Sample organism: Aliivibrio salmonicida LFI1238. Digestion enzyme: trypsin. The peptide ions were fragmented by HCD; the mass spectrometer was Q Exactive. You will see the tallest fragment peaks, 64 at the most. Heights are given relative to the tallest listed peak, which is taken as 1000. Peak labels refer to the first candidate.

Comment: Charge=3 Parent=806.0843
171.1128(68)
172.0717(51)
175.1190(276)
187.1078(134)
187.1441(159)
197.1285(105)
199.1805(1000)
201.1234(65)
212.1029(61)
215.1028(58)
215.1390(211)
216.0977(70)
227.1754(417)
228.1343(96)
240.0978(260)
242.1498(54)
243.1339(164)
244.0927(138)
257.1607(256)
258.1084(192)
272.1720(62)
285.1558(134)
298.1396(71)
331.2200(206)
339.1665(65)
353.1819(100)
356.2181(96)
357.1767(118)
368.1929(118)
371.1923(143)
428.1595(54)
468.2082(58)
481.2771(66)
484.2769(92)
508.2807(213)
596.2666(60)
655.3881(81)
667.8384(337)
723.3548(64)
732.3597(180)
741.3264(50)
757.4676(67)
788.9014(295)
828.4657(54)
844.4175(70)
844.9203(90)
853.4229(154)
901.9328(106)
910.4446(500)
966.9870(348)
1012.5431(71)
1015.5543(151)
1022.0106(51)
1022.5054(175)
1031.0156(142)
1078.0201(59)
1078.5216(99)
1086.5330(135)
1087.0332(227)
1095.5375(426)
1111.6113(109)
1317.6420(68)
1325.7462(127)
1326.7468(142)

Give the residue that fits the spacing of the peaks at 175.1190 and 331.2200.
The difference is 156.1010, which corresponds to arginine (R), residue mass 156.1011.

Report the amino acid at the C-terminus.
Arginine, R.

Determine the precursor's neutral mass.
From (m/z − 1.00728) × 3 we get 2415.231 Da.

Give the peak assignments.
mz,ion
175.1190,y1 +R
331.2200,y2 +R
757.4676,y6
1015.5543,y8 +EE
508.2807,y8 2+
667.8384,y11 2+ +GFD
732.3597,y12 2+ +E
788.9014,y13 2+ +L
853.4229,y14 2+ +E
910.4446,y15 2+ +N
966.9870,y16 2+ +L
1031.0156,y17 2+ +Q
1095.5375,y18 2+ +E
227.1754,b2 +LI
356.2181,b3 +E
484.2769,b4 +Q
1317.6420,y11-NH3
723.3548,y12-H2O 2+
844.4175,y14-H2O 2+
901.9328,y15-NH3 2+
1022.0106,y17-H2O 2+
1022.5054,y17-NH3 2+
1086.5330,y18-H2O 2+
1087.0332,y18-NH3 2+
199.1805,a2
215.1390,int IE-CO
216.0977,int NE-CO
228.1343,int LN
240.0978,int EQ-H2O
242.1498,int QL
243.1339,int IE
244.0927,int NE
258.1084,int EQ
339.1665,int LNE-H2O
353.1819,int IEQ-H2O
357.1767,int LNE
371.1923,int IEQ
844.9203,y14-H2O 2+ M+1

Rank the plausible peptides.
LIEQLNELEGFDEEALLERR, firm, 99%